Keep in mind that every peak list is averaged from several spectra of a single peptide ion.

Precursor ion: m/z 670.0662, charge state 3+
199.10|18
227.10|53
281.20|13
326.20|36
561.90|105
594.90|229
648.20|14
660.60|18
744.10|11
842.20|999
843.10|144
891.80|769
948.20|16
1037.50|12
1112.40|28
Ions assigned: 842.20 = y15^2, 891.80 = y16^2, 594.90 = y16^3, 561.90 = y15^3, 227.10 = b2, 326.20 = b3
Suggested sequence: LIVPVLLDASVPPYDKIR (60%); or other (40%)

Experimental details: The material is from Rattus norvegicus. Spectra were acquired by CID fragmentation. Fragment m/z values are accurate only to about 0.5.